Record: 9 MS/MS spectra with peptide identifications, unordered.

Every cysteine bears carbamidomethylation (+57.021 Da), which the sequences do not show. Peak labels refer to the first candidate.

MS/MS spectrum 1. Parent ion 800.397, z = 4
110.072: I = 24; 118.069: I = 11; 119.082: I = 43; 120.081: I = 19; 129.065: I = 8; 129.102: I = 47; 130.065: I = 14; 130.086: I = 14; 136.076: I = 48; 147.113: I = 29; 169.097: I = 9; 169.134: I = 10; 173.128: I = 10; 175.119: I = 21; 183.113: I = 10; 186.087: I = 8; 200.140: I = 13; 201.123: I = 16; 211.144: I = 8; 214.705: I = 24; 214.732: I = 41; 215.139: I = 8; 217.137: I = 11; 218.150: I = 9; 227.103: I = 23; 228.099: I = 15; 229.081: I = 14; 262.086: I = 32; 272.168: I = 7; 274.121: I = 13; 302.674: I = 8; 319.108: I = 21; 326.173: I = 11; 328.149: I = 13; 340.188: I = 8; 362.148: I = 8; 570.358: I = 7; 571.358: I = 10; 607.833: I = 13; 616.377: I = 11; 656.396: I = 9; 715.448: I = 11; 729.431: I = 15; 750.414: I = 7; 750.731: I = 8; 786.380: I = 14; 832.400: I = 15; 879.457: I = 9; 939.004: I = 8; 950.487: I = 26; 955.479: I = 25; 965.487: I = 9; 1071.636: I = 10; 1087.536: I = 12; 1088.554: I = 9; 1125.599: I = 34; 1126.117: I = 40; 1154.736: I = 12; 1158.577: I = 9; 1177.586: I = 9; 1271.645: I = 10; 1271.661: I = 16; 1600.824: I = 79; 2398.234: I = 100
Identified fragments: 175.119 -> y_1 | 340.188 -> y_5++ | 750.414 -> y_6 | 879.457 -> y_7 | 950.487 -> y_8 | 1087.536 -> y_9 | 1158.577 -> y_10 | 1271.661 -> y_11 | 939.004 -> y_17++ | 1125.599 -> y_20++ | 750.731 -> y_20+++ | 262.086 -> b_2 | 319.108 -> b_3 | 186.087 -> GAG internal | 328.149 -> TEP internal | 110.072 -> immonium H | 136.076 -> immonium Y
First choice: TCGAGNSATEPYIAGHNLLLAHAEAVELYR [high, 90%]
Molecular formula: C139H216N40O45S
Matched intensity: 26%
Order not fixed by the main ion series: T1-C2, A4-E10, P11-I13, A14-L19, V26-Y29

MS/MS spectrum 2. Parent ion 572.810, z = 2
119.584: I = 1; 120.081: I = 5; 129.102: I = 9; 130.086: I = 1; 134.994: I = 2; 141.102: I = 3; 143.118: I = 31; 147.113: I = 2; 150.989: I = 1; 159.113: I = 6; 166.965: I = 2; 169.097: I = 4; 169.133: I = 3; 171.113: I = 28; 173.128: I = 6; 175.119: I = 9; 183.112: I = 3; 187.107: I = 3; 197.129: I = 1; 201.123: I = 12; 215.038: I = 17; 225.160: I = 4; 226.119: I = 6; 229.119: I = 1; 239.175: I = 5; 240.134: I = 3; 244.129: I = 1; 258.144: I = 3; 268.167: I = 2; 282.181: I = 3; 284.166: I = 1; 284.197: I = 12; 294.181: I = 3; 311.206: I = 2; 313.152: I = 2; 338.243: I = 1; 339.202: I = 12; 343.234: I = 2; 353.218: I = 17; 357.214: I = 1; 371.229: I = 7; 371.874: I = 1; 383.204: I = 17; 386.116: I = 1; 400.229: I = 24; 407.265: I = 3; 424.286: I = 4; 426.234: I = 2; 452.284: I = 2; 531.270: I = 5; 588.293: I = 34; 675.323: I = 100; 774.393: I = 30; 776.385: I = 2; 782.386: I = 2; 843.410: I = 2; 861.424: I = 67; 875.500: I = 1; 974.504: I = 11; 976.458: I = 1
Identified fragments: 175.119 -> y_1 | 400.229 -> y_3 | 531.270 -> y_4 | 588.293 -> y_5 | 675.323 -> y_6 | 774.393 -> y_7 | 861.424 -> y_8 | 974.504 -> y_9 | 171.113 -> b_2 | 284.197 -> b_3 | 371.229 -> b_4 | 383.204 -> y_3-NH3 | 843.410 -> y_8-H2O | 353.218 -> b_4-H2O | 452.284 -> b_5-H2O | 143.118 -> a_2 | 343.234 -> a_4 | 159.113 -> SV-CO internal | 169.097 -> SV-H2O internal | 173.128 -> LS-CO internal | 183.112 -> LS-H2O internal | 187.107 -> SV internal | 201.123 -> LS internal | 226.119 -> PQ internal | 244.129 -> VSG internal
First choice: GLLSVSGMPQR [very high, 99%]
Molecular formula: C48H85N15O15S
Matched intensity: 80%
Order not fixed by the main ion series: G1-L2, P9-Q10

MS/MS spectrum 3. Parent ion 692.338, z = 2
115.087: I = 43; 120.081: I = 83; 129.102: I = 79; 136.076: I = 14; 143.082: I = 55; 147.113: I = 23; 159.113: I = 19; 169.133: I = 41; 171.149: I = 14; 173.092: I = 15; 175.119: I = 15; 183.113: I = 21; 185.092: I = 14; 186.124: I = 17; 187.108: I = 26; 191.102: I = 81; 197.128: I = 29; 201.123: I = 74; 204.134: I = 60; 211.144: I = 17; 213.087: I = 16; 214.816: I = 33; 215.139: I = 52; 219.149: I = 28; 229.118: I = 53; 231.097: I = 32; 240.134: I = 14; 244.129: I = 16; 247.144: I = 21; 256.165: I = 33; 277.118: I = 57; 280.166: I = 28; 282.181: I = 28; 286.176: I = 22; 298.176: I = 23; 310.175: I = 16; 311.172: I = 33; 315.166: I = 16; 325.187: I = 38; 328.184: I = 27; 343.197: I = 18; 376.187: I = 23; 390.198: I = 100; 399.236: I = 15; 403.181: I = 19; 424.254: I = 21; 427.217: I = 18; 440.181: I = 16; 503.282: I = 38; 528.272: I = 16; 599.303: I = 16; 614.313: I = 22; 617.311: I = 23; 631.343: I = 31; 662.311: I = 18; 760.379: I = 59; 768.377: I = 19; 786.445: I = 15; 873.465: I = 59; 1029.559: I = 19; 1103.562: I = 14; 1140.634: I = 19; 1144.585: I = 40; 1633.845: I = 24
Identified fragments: 191.102 -> y_2 | 617.311 -> y_6 | 229.118 -> b_2 | 328.184 -> b_3 | 173.092 -> y_2-H2O | 403.181 -> y_4-H2O | 599.303 -> y_6-H2O | 310.175 -> b_3-H2O | 201.123 -> a_2 | 280.166 -> PVT-H2O internal | 298.176 -> PVT internal | 376.187 -> VFE internal | 427.217 -> PVTE internal | 440.181 -> FEY internal | 120.081 -> immonium F | 136.076 -> immonium Y
First choice: EVVFEYPVTETA [high, 90%]
Molecular formula: C64H94N12O22
Matched intensity: 27%
Order not fixed by the main ion series: E1-V2, F4-Y6, P7-E10, T11-A12

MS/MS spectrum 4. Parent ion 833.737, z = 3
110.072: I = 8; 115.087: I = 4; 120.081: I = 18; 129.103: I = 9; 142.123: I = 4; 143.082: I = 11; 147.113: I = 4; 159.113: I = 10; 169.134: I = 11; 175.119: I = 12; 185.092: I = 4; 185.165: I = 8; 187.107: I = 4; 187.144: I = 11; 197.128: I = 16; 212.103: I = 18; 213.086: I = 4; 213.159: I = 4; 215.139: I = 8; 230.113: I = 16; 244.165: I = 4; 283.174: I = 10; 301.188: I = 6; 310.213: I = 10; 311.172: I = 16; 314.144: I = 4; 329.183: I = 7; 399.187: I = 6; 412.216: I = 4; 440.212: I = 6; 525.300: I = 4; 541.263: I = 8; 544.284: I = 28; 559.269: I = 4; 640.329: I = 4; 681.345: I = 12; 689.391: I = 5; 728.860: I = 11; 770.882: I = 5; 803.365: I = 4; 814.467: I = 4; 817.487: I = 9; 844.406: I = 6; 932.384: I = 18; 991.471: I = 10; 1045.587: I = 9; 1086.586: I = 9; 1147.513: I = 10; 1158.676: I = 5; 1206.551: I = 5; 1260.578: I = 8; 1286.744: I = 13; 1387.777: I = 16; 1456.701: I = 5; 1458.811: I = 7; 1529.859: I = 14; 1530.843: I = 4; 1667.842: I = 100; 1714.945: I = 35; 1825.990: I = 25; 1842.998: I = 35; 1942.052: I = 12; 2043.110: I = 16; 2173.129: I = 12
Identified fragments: 175.119 -> y_1 | 544.284 -> y_5 | 681.345 -> y_6 | 844.406 -> y_7 | 991.471 -> y_8 | 1206.551 -> y_10 | 215.139 -> b_2 | 197.128 -> b_2-H2O | 187.144 -> a_2 | 110.072 -> immonium H | 120.081 -> immonium F
First choice: LTFEEFKNFHSQFYHPSNAR [high, 90%]
Molecular formula: C116H159N31O32
Matched intensity: 18%
Order not fixed by the main ion series: L1-T2, F3-H10, S11-Q12, P16-A19

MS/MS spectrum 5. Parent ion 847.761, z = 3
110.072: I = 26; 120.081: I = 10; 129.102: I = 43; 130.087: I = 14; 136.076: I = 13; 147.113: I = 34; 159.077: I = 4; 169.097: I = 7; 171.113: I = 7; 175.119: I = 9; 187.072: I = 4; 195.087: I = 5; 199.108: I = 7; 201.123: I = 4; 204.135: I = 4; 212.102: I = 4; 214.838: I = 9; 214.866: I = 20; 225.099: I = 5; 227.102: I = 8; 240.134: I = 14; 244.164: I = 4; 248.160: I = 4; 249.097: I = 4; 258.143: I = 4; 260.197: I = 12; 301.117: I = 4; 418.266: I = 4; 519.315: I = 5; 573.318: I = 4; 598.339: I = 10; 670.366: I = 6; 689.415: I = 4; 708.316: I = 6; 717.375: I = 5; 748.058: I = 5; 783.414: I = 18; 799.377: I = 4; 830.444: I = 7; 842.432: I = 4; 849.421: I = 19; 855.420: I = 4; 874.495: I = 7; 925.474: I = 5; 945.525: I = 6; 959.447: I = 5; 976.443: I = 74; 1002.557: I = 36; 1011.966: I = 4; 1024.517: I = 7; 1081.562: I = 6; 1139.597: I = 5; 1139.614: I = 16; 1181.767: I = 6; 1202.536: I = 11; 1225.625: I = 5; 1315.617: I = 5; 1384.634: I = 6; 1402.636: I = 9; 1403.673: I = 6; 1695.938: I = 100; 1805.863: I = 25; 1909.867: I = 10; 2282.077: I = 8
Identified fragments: 147.113 -> y_1 | 260.197 -> y_2 | 418.266 -> y_4 | 519.315 -> y_5 | 689.415 -> y_7 | 874.495 -> y_9 | 945.525 -> y_10 | 1002.557 -> y_11 | 1139.614 -> y_12 | 670.366 -> y_14++ | 783.414 -> y_16++ | 301.117 -> b_4 | 976.443 -> b_10 | 1202.536 -> b_12 | 1315.617 -> b_13 | 1402.636 -> b_14 | 1909.867 -> b_20 | 1011.966 -> b_21++ | 2282.077 -> b_24 | 129.102 -> y_1-H2O | 130.087 -> y_1-NH3 | 201.123 -> y_4-NH3++ | 1384.634 -> b_14-H2O | 159.077 -> SA internal | 171.113 -> GL internal | 187.072 -> AD internal | 195.087 -> HG internal | 199.108 -> PE-CO internal | 225.099 -> SH internal | 227.102 -> PE internal | 240.134 -> GSL-H2O internal | 258.143 -> GSL internal | 110.072 -> immonium H | 120.081 -> immonium F
First choice: GGADGSLRFDPELSHGANAGLTSALK [very high, 99%]
Molecular formula: C108H173N33O38
Matched intensity: 58%
Order not fixed by the main ion series: G1-D4, G5-D10, P11-E12, N18-A19, S23-A24

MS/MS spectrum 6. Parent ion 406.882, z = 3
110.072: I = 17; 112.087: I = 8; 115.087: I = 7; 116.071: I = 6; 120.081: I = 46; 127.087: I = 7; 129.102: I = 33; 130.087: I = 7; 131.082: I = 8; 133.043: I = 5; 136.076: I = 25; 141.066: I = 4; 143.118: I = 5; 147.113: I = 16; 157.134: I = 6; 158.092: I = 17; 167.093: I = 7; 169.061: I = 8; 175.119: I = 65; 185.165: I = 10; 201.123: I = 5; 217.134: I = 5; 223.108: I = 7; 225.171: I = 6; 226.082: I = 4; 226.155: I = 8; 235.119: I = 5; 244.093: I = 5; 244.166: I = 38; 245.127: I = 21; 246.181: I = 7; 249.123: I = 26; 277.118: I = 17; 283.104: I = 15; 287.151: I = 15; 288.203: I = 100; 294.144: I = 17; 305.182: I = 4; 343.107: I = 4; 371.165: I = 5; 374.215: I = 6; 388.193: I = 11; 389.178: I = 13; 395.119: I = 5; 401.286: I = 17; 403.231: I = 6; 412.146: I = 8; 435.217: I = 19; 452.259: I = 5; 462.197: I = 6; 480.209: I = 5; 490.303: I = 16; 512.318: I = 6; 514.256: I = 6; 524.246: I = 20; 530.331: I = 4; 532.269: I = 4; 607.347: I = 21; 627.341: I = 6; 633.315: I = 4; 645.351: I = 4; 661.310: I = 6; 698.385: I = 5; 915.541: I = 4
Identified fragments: 147.113 -> y_1 | 244.166 -> y_2 | 435.217 -> b_3 | 532.269 -> b_4 | 661.310 -> b_5 | 129.102 -> y_1-H2O | 130.087 -> y_1-NH3 | 226.155 -> y_2-H2O | 287.151 -> b_2-NH3 | 514.256 -> b_4-H2O | 633.315 -> a_5 | 112.087 -> immonium R-NH3 | 120.081 -> immonium F
First choice: FRMPENSIPK [very high, 99%]
Molecular formula: C54H87N15O15S
Matched intensity: 26%
Order not fixed by the main ion series: F1-M3, N6-I8

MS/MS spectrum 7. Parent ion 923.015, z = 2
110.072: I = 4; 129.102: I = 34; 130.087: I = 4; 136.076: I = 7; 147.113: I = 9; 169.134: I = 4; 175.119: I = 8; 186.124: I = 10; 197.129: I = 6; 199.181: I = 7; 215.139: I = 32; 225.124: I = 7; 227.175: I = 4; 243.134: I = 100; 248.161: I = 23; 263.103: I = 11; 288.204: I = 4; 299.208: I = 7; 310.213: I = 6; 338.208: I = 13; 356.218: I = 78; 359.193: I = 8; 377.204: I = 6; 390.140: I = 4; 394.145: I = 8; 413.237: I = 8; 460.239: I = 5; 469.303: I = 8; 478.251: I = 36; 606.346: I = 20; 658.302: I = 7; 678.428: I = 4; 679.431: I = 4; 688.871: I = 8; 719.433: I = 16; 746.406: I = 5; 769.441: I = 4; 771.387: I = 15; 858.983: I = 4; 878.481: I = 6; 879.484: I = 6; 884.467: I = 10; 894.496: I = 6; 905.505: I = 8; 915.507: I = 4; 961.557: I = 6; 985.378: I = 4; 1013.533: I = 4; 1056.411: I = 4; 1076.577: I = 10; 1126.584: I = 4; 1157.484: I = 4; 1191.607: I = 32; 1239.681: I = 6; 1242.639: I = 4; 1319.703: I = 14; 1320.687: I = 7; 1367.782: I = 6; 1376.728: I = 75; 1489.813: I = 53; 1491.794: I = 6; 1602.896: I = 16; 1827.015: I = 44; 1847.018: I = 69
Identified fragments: 147.113 -> y_1 | 248.161 -> y_2 | 377.204 -> y_3 | 478.251 -> y_4 | 606.346 -> y_5 | 719.433 -> y_6 | 961.557 -> y_8 | 1076.577 -> y_9 | 1191.607 -> y_10 | 1319.703 -> y_11 | 1376.728 -> y_12 | 688.871 -> y_12++ | 1489.813 -> y_13 | 1602.896 -> y_14 | 243.134 -> b_2 | 356.218 -> b_3 | 469.303 -> b_4 | 769.441 -> b_7 | 884.467 -> b_8 | 1239.681 -> b_11 | 1367.782 -> b_12 | 129.102 -> y_1-H2O | 130.087 -> y_1-NH3 | 359.193 -> y_3-H2O | 460.239 -> y_4-H2O | 225.124 -> b_2-H2O | 338.208 -> b_3-H2O | 215.139 -> a_2 | 186.124 -> GK internal | 199.181 -> LI-CO internal | 227.175 -> LI internal | 299.208 -> IGK internal
First choice: ELIIGKDDEILKTETK [very high, 99%]
Molecular formula: C81H141N19O29
Matched intensity: 70%
Order not fixed by the main ion series: E1-L2, E9-I10

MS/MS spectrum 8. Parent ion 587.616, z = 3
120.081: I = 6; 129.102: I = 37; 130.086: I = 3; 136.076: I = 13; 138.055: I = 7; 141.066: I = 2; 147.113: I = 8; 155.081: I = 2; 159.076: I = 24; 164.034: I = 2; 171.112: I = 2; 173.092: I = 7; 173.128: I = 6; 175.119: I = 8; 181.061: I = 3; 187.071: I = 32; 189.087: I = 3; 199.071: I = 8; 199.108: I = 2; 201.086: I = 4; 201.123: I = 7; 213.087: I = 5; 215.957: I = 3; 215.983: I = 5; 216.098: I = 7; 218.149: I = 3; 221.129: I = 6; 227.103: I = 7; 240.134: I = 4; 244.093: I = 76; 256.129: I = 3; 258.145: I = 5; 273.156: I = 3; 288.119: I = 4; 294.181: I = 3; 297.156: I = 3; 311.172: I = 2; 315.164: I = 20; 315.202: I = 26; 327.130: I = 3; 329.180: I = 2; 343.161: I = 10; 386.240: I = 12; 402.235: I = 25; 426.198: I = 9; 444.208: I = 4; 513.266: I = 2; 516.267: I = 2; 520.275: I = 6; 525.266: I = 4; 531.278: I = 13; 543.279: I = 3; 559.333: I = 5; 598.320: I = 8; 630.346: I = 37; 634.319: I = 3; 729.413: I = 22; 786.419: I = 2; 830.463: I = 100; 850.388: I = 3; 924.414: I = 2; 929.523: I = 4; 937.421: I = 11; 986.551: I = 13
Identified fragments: 147.113 -> y_1 | 294.181 -> y_2 | 520.275 -> y_4 | 634.319 -> y_5 | 850.388 -> y_7 | 937.421 -> y_8 | 273.156 -> b_3 | 386.240 -> b_4 | 598.320 -> b_6 | 129.102 -> y_1-H2O | 130.086 -> y_1-NH3 | 256.129 -> b_3-NH3 | 120.081 -> immonium F
First choice: SGKIPDPESTDNPEFK [high, 90%]
Molecular formula: C76H117N19O29
Matched intensity: 16%
Order not fixed by the main ion series: S1-K3, P5-D6, P7-E8, T10-D11, P13-E14

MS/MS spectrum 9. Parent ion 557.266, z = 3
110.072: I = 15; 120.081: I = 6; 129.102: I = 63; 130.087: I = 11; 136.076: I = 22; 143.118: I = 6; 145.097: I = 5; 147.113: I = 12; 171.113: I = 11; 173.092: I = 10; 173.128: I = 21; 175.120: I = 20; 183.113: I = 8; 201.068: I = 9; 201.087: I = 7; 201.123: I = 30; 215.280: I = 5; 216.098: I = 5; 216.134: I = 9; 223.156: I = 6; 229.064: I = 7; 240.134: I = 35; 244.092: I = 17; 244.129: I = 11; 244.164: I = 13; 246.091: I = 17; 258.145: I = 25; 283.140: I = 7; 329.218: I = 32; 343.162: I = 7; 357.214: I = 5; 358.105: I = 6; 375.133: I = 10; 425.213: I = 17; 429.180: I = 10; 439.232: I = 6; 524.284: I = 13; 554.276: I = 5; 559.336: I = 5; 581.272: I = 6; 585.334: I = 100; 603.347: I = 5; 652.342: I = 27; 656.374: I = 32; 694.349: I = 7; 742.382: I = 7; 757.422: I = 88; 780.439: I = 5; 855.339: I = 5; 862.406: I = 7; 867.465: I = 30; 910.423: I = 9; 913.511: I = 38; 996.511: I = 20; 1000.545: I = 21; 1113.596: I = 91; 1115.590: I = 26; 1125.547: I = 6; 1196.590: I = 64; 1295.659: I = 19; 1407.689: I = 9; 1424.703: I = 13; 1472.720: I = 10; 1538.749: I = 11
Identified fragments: 175.120 -> y_1 | 425.213 -> y_3 | 524.284 -> y_4 | 652.342 -> y_5 | 780.439 -> y_6 | 867.465 -> y_7 | 996.511 -> y_8 | 1125.547 -> y_9 | 1196.590 -> y_10 | 1295.659 -> y_11 | 1424.703 -> y_12 | 1538.749 -> y_13 | 246.091 -> b_2 | 375.133 -> b_3 | 554.276 -> y_9-H2O++ | 229.064 -> b_2-NH3 | 358.105 -> b_3-NH3 | 343.162 -> NEV internal | 136.076 -> immonium Y
First choice: MNEVAEESKQVSYR [very high, 99%]
Molecular formula: C69H112N20O26S
Matched intensity: 27%
Order not fixed by the main ion series: S12-Y13

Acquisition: Origin (species): Brachypodium distachyon. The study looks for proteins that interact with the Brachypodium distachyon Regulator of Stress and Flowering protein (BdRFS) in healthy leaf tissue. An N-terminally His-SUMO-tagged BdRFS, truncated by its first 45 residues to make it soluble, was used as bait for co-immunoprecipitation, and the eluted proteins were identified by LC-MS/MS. The proteins were cleaved with trypsin. Spectra were acquired on Q Exactive HF. Peaks come from MaxQuant's processed lists, in which most multiply charged fragments are given as 1+.